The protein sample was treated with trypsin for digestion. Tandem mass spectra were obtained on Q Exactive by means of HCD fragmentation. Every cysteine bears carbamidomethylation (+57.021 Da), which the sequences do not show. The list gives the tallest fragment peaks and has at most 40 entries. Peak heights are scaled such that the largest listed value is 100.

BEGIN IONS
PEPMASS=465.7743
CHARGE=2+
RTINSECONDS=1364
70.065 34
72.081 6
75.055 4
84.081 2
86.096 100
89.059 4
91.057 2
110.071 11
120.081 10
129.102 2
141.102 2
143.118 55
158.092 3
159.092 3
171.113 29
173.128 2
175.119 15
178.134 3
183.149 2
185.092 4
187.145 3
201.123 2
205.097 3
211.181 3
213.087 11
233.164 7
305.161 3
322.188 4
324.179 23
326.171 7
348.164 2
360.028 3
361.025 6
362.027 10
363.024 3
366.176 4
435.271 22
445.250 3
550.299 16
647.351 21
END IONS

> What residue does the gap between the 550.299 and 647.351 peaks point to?
The interval measures 97.052 and matches proline (P), residue mass 97.053.

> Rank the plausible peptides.
GILPDLFR (0.99)

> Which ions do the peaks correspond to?
y1	175.119
y2	322.188
y3	435.271
y4	550.299
y5	647.351
y5++	324.179
b2	171.113
y1-NH3	158.092
y2-NH3	305.161
a2	143.118
int PD-CO	185.092
int PD	213.087
int LPD	326.171
immonium P	70.065
immonium L/I	86.096
immonium F	120.081

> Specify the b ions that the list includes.
b2.

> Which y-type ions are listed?
y1, y2, y3, y4 and y5.

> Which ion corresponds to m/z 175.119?
At m/z 175.119 the ion is y1, which denotes the last residue (R), charge 1+.

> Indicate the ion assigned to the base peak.
m/z 86.096 is labelled immonium L/I, which refers to the immonium ion of leucine or isoleucine.